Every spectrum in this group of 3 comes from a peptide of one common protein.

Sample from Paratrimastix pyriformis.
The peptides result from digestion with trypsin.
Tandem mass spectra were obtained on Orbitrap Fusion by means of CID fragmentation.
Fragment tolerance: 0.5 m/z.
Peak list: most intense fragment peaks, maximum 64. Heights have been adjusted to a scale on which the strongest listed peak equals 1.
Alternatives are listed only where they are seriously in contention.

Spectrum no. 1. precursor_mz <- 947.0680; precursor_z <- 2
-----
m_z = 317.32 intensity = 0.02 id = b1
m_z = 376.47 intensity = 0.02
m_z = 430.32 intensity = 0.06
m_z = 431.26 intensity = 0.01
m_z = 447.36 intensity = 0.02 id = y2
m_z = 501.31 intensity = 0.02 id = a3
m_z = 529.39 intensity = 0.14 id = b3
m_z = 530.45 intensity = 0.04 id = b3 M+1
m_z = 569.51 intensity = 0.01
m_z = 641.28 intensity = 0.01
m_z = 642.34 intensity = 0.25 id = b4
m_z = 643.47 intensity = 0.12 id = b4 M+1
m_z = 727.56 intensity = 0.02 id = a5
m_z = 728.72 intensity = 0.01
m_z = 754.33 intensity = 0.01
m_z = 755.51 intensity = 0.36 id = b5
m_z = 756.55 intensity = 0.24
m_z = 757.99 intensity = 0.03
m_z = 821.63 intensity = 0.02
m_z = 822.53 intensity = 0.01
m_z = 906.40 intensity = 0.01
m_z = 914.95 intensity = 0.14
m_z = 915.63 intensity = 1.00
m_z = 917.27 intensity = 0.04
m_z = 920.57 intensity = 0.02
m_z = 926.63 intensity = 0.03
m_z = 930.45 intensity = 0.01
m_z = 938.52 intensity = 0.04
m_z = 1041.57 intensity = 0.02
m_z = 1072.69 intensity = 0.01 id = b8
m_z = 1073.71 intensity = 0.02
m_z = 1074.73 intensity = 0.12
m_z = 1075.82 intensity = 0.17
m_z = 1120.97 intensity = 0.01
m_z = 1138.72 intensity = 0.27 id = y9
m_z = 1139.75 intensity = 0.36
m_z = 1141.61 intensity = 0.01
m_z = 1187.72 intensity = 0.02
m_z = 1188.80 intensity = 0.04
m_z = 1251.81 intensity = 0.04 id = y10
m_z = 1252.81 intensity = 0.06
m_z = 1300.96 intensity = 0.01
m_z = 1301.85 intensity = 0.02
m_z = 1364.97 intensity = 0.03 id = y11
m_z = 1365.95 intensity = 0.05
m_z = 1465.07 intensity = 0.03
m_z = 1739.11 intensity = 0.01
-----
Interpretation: (+229.16)-SLVIIPGYGM(+15.99)AVAK(+229.16) - high

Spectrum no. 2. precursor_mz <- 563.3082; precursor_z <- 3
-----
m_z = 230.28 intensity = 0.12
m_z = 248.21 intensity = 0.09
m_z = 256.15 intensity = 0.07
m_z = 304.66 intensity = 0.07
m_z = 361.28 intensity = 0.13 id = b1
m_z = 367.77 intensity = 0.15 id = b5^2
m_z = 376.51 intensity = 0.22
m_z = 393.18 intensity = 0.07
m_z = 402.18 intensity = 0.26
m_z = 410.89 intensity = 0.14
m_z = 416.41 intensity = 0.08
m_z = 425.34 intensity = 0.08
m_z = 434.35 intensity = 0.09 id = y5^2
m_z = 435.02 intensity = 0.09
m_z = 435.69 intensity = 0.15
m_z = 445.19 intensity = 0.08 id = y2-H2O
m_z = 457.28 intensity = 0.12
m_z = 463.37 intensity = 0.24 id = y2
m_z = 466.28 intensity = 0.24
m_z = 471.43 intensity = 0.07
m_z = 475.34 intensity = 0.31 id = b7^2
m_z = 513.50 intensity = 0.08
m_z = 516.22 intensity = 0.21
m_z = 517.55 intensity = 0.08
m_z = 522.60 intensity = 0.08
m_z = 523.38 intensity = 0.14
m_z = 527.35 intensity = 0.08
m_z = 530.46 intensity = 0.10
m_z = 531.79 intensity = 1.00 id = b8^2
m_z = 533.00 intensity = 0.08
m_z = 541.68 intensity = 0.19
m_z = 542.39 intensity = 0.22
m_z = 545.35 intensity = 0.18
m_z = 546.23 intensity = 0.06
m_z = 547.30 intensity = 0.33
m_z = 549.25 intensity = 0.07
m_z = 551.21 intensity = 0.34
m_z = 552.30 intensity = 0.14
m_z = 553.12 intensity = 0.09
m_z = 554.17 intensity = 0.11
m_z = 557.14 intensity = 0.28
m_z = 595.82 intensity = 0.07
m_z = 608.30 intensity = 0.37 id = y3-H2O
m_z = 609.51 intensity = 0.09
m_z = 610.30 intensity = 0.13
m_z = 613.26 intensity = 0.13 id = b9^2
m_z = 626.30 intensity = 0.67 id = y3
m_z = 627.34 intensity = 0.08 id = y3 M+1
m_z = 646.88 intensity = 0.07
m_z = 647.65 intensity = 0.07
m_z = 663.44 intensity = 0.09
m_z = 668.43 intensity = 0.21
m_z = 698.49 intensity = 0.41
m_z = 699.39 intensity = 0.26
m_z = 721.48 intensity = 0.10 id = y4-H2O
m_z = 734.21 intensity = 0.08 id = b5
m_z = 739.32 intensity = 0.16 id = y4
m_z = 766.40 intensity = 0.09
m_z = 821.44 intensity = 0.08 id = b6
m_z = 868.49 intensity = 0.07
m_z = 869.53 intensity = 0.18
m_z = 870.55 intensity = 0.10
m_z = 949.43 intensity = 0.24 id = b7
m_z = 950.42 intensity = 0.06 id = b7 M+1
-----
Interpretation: (+229.16)-MASQSSQLYSK(+229.16) - high

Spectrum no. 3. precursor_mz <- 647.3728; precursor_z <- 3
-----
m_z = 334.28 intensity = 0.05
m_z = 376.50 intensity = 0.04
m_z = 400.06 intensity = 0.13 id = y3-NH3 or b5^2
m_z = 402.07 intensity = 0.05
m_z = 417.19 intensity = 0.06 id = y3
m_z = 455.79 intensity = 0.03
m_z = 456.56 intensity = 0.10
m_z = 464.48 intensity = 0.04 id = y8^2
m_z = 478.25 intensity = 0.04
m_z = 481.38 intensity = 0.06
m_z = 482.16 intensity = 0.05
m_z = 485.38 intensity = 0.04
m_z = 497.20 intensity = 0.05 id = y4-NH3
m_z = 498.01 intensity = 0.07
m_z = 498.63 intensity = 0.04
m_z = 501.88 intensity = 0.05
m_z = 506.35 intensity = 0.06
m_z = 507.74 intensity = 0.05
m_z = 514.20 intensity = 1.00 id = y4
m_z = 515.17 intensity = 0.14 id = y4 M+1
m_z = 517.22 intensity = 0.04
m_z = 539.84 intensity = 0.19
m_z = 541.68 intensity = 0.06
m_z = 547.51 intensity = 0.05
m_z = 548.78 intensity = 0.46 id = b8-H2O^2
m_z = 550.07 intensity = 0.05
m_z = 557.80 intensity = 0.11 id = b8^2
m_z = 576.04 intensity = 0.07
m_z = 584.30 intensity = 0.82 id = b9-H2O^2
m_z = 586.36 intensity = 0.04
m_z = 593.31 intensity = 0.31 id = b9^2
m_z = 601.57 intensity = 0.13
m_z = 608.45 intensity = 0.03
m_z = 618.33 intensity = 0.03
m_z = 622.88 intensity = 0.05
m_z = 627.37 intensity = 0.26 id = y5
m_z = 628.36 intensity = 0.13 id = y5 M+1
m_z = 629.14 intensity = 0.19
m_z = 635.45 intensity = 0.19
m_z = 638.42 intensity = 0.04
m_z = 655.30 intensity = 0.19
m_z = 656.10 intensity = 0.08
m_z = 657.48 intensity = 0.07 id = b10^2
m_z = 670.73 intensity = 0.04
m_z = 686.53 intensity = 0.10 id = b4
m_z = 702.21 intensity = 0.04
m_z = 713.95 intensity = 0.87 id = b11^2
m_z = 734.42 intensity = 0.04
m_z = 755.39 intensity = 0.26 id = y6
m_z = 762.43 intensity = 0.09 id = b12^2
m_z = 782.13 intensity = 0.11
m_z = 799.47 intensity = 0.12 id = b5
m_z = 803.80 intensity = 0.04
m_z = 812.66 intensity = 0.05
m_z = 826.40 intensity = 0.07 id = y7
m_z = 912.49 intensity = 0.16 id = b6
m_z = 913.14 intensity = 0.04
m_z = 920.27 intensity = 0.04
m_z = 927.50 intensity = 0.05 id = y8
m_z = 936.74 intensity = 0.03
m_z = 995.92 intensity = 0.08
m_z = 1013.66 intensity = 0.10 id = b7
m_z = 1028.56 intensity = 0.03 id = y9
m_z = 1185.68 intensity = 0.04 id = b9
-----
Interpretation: (+229.16)-EVDIIITTAQIPNQR - high

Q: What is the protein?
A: NAD(P) transhydrogenase, mitochondrial (PAPYR_8461, B0F474).

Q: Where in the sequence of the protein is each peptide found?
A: SLVIIPGYGMAVAK (343-356), EVDIIITTAQIPNQR (789-803), MASQSSQLYSK (860-870).

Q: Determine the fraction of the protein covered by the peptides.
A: 40/1151 residues (3%).